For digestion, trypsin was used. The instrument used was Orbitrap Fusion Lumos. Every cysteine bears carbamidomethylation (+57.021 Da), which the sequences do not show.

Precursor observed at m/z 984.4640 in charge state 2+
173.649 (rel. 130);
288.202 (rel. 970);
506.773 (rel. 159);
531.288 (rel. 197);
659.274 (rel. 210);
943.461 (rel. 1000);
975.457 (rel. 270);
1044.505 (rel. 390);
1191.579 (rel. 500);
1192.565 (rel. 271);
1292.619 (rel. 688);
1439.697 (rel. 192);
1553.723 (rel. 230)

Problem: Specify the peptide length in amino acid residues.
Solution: Residues: 17.

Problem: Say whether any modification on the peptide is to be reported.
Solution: Negative.

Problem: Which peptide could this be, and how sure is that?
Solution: QASQNFTFTPEWGADLR, 99%

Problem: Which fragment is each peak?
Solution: 288.202 = y2+, 531.288 = y5+, 659.274 = b6-NH3+, 943.461 = y8+, 975.457 = prec-H2O++, 1044.505 = y9+, 1191.579 = y10+, 1292.619 = y11+, 1439.697 = y12+, 1553.723 = y13+

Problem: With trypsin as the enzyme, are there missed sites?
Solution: No missed sites.

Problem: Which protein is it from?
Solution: Asparaginyl-tRNA synthetase (NARS2, Q96I59), residues 332 to 348.